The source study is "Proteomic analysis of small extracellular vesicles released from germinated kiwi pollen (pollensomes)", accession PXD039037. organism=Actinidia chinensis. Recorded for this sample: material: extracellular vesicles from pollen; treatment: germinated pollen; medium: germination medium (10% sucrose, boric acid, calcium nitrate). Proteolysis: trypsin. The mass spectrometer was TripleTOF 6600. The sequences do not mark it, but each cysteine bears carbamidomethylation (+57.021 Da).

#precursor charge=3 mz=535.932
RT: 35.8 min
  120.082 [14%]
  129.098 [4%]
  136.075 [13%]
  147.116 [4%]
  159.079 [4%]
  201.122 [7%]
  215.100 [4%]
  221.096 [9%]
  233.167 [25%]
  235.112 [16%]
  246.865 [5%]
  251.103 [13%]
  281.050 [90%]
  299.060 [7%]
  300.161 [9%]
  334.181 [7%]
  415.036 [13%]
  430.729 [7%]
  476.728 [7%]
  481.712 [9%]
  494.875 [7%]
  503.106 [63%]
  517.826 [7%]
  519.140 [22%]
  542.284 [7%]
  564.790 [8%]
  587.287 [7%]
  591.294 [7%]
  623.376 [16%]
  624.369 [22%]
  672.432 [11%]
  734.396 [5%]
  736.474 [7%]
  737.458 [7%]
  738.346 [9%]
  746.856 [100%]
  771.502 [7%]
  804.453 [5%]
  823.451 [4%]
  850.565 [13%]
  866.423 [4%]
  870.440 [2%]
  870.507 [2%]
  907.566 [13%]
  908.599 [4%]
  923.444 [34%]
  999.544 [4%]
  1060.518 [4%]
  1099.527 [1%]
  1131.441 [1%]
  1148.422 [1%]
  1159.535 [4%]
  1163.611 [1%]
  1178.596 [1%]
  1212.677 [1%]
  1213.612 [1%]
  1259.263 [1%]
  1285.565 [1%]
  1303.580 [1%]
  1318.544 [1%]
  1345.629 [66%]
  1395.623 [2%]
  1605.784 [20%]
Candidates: {"IFGDLHGQFGDLMR": "secure, 99%"}
PTMs: none; Monoisotopic mass: 1604.7769 Da; Matched intensity: 38%; Neutral mass: 1604.774 Da
Assignments:
m/z 746.856: y13^2+
m/z 1345.629: y12
m/z 923.444: y8
m/z 233.167: a2
m/z 1605.784: p
m/z 120.082: immonium F
m/z 738.346: y6
m/z 587.287: y10^2+
m/z 591.294: y5
m/z 866.423: y7
m/z 1060.518: y9